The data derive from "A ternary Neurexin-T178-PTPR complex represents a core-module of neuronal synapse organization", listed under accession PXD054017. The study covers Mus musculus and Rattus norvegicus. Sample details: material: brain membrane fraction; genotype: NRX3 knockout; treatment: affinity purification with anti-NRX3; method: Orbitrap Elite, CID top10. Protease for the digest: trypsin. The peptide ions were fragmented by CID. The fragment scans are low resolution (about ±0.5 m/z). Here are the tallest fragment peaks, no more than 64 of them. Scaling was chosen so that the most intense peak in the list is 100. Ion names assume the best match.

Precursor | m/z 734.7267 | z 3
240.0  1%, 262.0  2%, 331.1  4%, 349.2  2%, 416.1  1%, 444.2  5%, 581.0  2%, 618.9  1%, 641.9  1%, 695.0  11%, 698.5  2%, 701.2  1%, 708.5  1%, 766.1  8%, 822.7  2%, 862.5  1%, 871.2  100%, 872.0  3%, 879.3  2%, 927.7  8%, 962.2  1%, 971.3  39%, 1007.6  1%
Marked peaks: y15^2+ at 766.1, y16^2+ at 822.7, y17^2+ at 871.2, y17^3+ at 581.0, y18^2+ at 927.7, y19^2+ at 971.3, y20-H2O^3+ at 695.0, b3-H2O at 331.1, b4-H2O at 444.2
Top hit: TC(+57.02)SIPIPTIIVKEPSTSSSGK
P(correct): 0.90
Also possible: -
Chemical formula: C95H164N24O33S | Calculated mass: 2201.1613 Da | Precursor error: -1.4 ppm | Measured neutral mass: 2201.158 Da | Order taken from the database: T1-C2, P7-K21